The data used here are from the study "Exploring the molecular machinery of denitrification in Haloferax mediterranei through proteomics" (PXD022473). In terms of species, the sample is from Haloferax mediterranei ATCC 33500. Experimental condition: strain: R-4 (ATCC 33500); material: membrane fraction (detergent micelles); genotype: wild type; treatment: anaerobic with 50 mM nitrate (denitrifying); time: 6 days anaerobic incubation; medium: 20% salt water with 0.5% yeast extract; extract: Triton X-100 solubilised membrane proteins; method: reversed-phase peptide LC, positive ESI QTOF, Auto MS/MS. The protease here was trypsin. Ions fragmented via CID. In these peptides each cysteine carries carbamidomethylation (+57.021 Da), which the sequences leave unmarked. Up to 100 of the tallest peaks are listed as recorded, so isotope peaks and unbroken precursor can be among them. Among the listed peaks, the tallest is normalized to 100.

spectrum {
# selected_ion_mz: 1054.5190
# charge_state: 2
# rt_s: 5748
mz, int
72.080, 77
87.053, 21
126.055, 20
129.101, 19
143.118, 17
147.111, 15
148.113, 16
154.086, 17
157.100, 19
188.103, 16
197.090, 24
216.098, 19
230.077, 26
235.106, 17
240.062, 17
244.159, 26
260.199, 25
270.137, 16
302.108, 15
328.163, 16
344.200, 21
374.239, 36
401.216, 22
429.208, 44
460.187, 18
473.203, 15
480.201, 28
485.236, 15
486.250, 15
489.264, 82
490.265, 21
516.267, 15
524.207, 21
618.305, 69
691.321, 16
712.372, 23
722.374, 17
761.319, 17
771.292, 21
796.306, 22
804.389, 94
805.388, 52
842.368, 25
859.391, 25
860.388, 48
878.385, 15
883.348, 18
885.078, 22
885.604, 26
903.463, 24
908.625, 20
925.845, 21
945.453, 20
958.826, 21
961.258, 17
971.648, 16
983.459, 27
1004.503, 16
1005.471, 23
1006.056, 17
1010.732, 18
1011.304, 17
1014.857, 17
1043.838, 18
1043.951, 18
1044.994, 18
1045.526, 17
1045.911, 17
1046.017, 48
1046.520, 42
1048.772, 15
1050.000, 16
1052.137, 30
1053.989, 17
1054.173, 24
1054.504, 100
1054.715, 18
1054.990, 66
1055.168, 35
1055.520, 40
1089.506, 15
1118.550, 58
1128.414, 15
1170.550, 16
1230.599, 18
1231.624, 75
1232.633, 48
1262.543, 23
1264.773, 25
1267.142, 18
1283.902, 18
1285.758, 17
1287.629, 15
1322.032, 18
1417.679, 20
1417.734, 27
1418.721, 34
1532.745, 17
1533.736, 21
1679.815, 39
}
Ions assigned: [(72.080, "Imm-V"), (129.101, "y1-H2O+"), (147.111, "y1+"), (197.090, "b2-NH3+"), (260.199, "y2+"), (328.163, "b3+"), (374.239, "y3+"), (401.216, "a4+"), (429.208, "b4+"), (489.264, "y4+"), (490.265, "y4+ iso1"), (618.305, "y5+"), (761.319, "b7-NH3+"), (804.389, "y6+"), (805.388, "y6+ iso1"), (859.391, "b8-H2O+"), (860.388, "b8-NH3+"), (903.463, "y7+"), (1004.503, "y8+"), (1045.526, "p-H2O++"), (1046.017, "p-NH3++"), (1046.520, "p-NH3++ iso1"), (1118.550, "y9+"), (1231.624, "y10+"), (1232.633, "y10+ iso1"), (1287.629, "b12-NH3+"), (1417.734, "y12+"), (1532.745, "y13+"), (1533.736, "y13+ iso1"), (1679.815, "y14+")]
Shortlist:
1. VNNTFDSVLNTVWEDNLK [99%]
Modified residues: none
Mass error: +0.6 ppm
Matched intensity: 43%
Source protein: A-type ATP synthase subunit E (atpE, I3R1C8)
Taxon: Haloferax mediterranei
Neutral mass: 2107.023 Da